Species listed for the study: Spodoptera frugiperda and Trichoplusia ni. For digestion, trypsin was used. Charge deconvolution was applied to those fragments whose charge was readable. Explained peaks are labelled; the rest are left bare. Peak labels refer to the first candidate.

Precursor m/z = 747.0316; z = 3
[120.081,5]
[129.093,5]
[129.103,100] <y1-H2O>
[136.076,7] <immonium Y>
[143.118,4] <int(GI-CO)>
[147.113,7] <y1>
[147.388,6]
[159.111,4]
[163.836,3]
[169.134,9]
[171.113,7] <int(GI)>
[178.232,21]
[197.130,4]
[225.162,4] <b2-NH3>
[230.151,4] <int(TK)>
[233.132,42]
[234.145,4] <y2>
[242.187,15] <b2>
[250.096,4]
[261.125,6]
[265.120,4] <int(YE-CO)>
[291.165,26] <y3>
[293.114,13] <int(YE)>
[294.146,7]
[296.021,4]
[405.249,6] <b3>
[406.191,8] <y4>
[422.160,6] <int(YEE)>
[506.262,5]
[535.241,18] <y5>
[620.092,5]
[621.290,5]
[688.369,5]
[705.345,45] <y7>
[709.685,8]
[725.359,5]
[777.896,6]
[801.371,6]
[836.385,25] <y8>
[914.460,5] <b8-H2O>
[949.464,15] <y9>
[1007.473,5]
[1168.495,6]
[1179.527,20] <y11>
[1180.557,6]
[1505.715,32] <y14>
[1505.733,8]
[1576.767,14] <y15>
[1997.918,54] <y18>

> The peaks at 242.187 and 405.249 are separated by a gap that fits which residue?
The separation is 163.062, consistent with tyrosine (Y) at residue mass 163.063.

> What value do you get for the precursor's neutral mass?
The expression (m/z − 1.00728) × 3 evaluates to 2238.073 Da.

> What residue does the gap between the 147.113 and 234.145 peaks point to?
The peaks are 87.032 apart, matching serine (S) with residue mass 87.032.

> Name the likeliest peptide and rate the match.
LKYEEAPTKDDLMGIEDGSK (0.99)

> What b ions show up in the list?
b2 and b3.